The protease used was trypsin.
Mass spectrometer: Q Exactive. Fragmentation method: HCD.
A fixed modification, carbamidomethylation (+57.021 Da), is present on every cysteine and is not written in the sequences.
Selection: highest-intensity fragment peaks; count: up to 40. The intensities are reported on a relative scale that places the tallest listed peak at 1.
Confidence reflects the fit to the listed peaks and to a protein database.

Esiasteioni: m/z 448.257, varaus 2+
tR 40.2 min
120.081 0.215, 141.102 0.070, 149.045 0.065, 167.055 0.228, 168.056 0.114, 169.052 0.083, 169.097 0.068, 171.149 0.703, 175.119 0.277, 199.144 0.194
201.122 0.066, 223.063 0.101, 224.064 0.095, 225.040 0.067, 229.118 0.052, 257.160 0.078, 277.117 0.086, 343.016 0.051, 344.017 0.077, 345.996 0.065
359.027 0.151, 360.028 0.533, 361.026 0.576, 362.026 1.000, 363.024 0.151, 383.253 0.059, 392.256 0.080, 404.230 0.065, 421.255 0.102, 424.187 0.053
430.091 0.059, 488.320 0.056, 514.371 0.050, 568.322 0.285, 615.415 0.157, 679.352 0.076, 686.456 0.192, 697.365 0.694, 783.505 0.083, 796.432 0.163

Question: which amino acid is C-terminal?
Arginine, R.

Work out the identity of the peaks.
a2 171.149, y5 697.365, y4 568.322, y1 175.119, immonium F 120.081, b2 199.144, y6 796.432, y3 421.255, y2-17 257.160, y5-18 679.352, y3-17 404.230, internal EFF 424.187

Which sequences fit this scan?
1. VVEFFVR (99%)